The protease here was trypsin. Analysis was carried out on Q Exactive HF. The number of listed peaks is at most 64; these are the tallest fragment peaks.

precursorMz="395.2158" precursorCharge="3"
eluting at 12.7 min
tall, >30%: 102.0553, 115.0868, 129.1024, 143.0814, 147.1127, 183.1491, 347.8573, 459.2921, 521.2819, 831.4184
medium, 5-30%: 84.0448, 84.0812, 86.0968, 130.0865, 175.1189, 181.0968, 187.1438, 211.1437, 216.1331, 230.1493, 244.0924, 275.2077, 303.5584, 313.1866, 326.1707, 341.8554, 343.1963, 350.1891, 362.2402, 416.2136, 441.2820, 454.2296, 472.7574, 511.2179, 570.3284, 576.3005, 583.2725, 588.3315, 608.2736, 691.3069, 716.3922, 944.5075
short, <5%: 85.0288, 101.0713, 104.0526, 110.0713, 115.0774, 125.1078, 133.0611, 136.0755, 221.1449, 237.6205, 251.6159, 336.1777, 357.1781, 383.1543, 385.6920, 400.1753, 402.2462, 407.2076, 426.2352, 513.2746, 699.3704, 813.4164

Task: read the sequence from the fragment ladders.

At charge 3+, a precursor m/z of 395.2158 gives a neutral mass of 1182.626 Da.

y ladder, read from the C-terminal end, beginning with water plus a proton (19.018):
y1 147.1127: +128.0949 = K
y2 275.2077: +128.0950 = K
y3 362.2402: +87.0325 = S
y4 459.2921: +97.0519 = P
y5 588.3315: +129.0394 = E
y6 716.3922: +128.0607 = Q
y7 831.4184: +115.0262 = D
y8 944.5075: +113.0891 = L/I
From the last y ion up to MH+: 239.13 = an unread stretch

Partial sequence: (239.13 Da)LDQEPSKK. Mass does not tell L from I, so L stands for either.

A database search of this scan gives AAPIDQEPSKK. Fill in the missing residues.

239.13 Da is AAP, whose residues add up to 239.127.
Calculated mass 1182.624 Da; observed 1182.626 Da.

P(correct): 99%
Ions assigned:
imm. E-H2O: 84.04
imm. K-NH3: 84.08
imm. L/I: 86.10
imm. Q: 101.07
imm. E: 102.06
a2: 115.09
y1-H2O: 129.10
y1-NH3: 130.09
b2: 143.08
y1: 147.11
int PI-CO: 183.15
int PI: 211.14
int SK: 216.13
y4-H2O++: 221.14
y4++: 230.15
int DQ: 244.09
y2: 275.21
int PSK: 313.19
int PID: 326.17
y9+++: 347.86
y6-NH3++: 350.19
int IDQ: 357.18
y3: 362.24
y7-H2O++: 407.21
y7++: 416.21
y4-H2O: 441.28
int PIDQ: 454.23
y4: 459.29
y8++: 472.76
y9++: 521.28
y5-H2O: 570.33
int PIDQE: 583.27
y5: 588.33
y6-NH3: 699.37
y6: 716.39
y7-H2O: 813.42
y7: 831.42
y8: 944.51